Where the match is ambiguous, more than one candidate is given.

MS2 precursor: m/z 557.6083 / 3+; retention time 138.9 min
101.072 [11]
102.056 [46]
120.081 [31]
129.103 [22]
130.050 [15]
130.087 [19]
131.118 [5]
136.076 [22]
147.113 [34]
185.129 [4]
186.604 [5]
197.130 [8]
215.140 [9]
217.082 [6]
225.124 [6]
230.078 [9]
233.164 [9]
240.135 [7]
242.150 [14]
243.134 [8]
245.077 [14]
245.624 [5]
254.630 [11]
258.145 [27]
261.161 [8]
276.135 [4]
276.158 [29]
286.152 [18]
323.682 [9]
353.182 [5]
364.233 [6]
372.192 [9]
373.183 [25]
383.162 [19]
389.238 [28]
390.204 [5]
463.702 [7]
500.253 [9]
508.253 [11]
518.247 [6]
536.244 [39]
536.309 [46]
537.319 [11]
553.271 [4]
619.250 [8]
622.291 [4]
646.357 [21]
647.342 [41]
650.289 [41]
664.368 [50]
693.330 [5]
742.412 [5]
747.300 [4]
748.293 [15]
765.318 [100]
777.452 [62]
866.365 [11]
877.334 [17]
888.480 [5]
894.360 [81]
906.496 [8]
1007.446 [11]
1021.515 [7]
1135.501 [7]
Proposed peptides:
1. (ac)-SRSYNDELQFLEK | 0.99
Modified residues: acetylation on the N-terminus
Chemical formula: C73H111N19O26
Precursor error: +5.0 ppm
From protein: RNA-splicing ligase RtcB homolog (RTCB, Q9Y3I0)
Observed mass: 1669.803 Da
Ion assignments:
101.072 [11] [Q immonium]
102.056 [46] [a1]
120.081 [31] [F immonium]
129.103 [22] [y1-H2O]
130.050 [15] [b1]
130.087 [19] [y1-NH3]
131.118 [5] [?]
136.076 [22] [Y immonium]
147.113 [34] [y1]
185.129 [4] [?]
186.604 [5] [?]
197.130 [8] [?]
215.140 [9] [internal EL-CO]
217.082 [6] [internal DE-CO]
225.124 [6] [internal EL-H2O]
230.078 [9] [internal ND]
233.164 [9] [internal FL-CO]
240.135 [7] [?]
242.150 [14] [internal LQ]
243.134 [8] [internal EL]
245.077 [14] [internal DE]
245.624 [5] [?]
254.630 [11] [?]
258.145 [27] [y2-H2O]
261.161 [8] [internal FL]
276.135 [4] [internal QF]
276.158 [29] [y2]
286.152 [18] [b2]
323.682 [9] [y5-H2O++]
353.182 [5] [?]
364.233 [6] [?]
372.192 [9] [internal FLE-H2O]
373.183 [25] [b3]
383.162 [19] [b6++]
389.238 [28] [y3]
390.204 [5] [internal FLE]
463.702 [7] [?]
500.253 [9] [?]
508.253 [11] [a4]
518.247 [6] [?]
536.244 [39] [b4]
536.309 [46] [y4]
537.319 [11] [?]
553.271 [4] [?]
619.250 [8] [?]
622.291 [4] [a5]
646.357 [21] [y5-H2O]
647.342 [41] [y5-NH3]
650.289 [41] [b5]
664.368 [50] [y5]
693.330 [5] [y11++]
742.412 [5] [?]
747.300 [4] [b6-H2O]
748.293 [15] [b6-NH3]
765.318 [100] [b6]
777.452 [62] [y6]
866.365 [11] [a7]
877.334 [17] [b7-NH3]
888.480 [5] [y7-H2O]
894.360 [81] [b7]
906.496 [8] [y7]
1007.446 [11] [b8]
1021.515 [7] [y8]
1135.501 [7] [b9]

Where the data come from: The sample comes from Homo sapiens. Conditions of this sample: material: colorectal tissue, microdissected cells (FFPE); clinical group: cancer. Digestion of the proteins employed trypsin. The fragmentation method was HCD.